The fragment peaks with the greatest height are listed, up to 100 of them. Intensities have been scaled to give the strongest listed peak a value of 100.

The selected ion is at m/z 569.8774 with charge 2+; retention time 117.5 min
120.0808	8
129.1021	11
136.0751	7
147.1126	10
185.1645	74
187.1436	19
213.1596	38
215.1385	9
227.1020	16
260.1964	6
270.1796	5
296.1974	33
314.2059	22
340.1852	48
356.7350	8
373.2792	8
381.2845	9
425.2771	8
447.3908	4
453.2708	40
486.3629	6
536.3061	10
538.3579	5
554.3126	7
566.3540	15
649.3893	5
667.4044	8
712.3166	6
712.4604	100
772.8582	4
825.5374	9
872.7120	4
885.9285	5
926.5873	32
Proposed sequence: VLTIPEIIIK [99%]
Formula: C55H99N11O14
Calculated monoisotopic mass: 1137.7373 Da
Mass error: +2.6 ppm
Bond coverage: 7 of 9
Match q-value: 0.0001
Precursor neutral mass: 1137.740 Da
Annotated peaks: y1-H2O+ = 129.1021, y1+ = 147.1126, a2+ = 185.1645, int LT-CO = 187.1436, b2+ = 213.1596, int LT = 215.1385, int PE = 227.1020, y2+ = 260.1964, b3-H2O+ = 296.1974, b3+ = 314.2059, int IPE = 340.1852, y6++ = 356.7350, y3+ = 373.2792, int LTIP = 425.2771, int IPEI = 453.2708, y4+ = 486.3629, int PEIII = 566.3540, y6+ = 712.4604, y7+ = 825.5374, y8+ = 926.5873

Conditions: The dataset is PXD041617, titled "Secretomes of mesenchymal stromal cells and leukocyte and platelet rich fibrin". Source organism: Homo sapiens. Conditions of this sample: material: L-PRF conditioned medium; extract: conditioned medium, 3 kDa ultrafiltration. The enzyme used for digestion was trypsin. The measurements used LTQ Orbitrap Elite as the mass spectrometer and HCD for fragmentation.